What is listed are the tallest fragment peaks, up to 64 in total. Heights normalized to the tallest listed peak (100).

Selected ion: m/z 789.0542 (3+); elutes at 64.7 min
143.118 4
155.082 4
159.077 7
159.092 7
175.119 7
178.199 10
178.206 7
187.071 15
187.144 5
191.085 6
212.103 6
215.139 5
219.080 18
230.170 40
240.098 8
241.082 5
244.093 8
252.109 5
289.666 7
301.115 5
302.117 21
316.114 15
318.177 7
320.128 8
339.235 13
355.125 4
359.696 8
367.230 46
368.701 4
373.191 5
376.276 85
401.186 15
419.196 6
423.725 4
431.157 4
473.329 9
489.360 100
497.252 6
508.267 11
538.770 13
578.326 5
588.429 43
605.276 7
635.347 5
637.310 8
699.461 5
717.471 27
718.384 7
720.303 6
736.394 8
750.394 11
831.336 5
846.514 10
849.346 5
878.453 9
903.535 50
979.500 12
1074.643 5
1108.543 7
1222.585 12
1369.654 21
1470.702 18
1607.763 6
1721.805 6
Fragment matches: 376.276 -> y1 +K(tmt), 489.360 -> y2 +L, 588.429 -> y3 +V, 717.471 -> y4 +E, 846.514 -> y5 +E, 903.535 -> y6 +G, 219.080 -> b2 +M(ox)A, 320.128 -> b3 +T, 419.196 -> b4 +V, 605.276 -> b5 +W, 720.303 -> b6 +D, 849.346 -> b7 +E, 699.461 -> y4-H2O, 750.394 -> y12-NH3²⁺, 155.082 -> b2-CH4SO, 302.117 -> b3-H2O, 401.186 -> b4-H2O, 831.336 -> b7-H2O, 191.085 -> a2, 159.077 -> internal GE-CO, 187.071 -> internal GE, 244.093 -> internal QD, 301.115 -> internal QDG, 316.114 -> internal DEA, 431.157 -> internal WDE, 159.092 -> imm(W), 230.170 -> cleaved tag
Best match: M(ox)ATVWDEAEQDGIGEEVLK(tmt) [99%]
PTMs: oxidation on M1 and a TMT 6/10/11-plex tag on K19
Calculated mass: 2364.1358 Da
Error: +2.1 ppm
Matched intensity: 62%
From protein: 26S proteasome regulatory subunit 6A (Psmc3, O88685)
Protein's organism: Mus musculus
Observed mass: 2364.141 Da

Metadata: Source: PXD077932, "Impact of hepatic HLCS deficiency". The origin of the sample is Mus musculus. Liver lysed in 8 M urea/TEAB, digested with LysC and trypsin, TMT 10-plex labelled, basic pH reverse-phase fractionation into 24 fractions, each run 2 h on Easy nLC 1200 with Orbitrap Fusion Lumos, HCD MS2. Recorded for this sample: run type: fraction series; material: liver; genotype: Hlcs floxed; time: 24 h fasted; tmt mix: eGFP-injected control and iCre-injected Hlcs liver knockout; fraction: 3. Protease for the digest: trypsin. Instrument and fragmentation method: Orbitrap Fusion Lumos, HCD.